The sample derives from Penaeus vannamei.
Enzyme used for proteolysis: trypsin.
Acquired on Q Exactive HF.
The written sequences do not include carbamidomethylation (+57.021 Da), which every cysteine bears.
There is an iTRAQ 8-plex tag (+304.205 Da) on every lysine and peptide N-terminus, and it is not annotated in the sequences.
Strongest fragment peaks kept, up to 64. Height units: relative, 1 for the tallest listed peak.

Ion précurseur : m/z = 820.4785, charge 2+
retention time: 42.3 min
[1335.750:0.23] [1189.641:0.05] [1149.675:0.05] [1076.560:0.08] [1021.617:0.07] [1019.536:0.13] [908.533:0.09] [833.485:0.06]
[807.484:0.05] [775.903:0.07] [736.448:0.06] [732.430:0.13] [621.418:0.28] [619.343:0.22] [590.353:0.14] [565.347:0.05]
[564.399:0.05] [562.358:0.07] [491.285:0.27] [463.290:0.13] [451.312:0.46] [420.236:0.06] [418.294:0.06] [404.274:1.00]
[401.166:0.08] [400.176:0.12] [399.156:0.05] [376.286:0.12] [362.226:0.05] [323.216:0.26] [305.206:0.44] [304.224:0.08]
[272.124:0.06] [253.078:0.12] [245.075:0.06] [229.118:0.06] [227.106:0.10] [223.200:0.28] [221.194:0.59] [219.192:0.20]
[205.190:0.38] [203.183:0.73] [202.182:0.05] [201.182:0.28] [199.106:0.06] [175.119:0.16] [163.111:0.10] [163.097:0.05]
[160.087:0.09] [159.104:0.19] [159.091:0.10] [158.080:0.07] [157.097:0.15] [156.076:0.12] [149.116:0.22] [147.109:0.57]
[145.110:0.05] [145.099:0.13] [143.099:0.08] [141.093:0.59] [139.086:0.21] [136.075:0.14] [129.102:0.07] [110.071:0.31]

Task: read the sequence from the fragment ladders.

For precursor m/z 820.4785 and charge 2+: neutral mass 1638.942 Da.

Reading from the C-terminal end, the y series starts at water plus a proton (19.018):
y1 451.312: +432.294 = K(+304.21)
y2 564.399: +113.087 = L/I
y3 621.418: +57.019 = G
y4 736.448: +115.030 = D
y5 807.484: +71.036 = A
y6 908.533: +101.049 = T
y7 1021.617: +113.084 = L/I
y8 1149.675: +128.058 = Q
From the last y ion up to MH+: 490.27 = W with the terminal +304.21

b ions, from the N-terminus, starting at a proton (1.007):
b1 491.285: +490.278 = W with the terminal +304.21
b2 619.343: +128.058 = Q
b3 732.430: +113.087 = L/I
b4 833.485: +101.055 = T
b6 1019.536: +186.051 = a gap that could be A + D, or E + G
b7 1076.560: +57.024 = G
b8 1189.641: +113.081 = L/I
From the final b ion to the full peptide (MH+, water subtracted): 432.30 = K(+304.21)

The peptide that matches is WQLTADGIK, with a calculated mass of 1638.955 Da. Caveat: nothing in these steps tells L from I.

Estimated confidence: very high, 99%
Explained peaks:
- 451.312: y1
- 564.399: y2
- 621.418: y3
- 736.448: y4
- 807.484: y5
- 908.533: y6
- 1021.617: y7
- 1149.675: y8
- 491.285: b1
- 619.343: b2
- 732.430: b3
- 833.485: b4
- 1019.536: b6
- 1076.560: b7
- 1189.641: b8
- 463.290: a1
- 159.091: imm W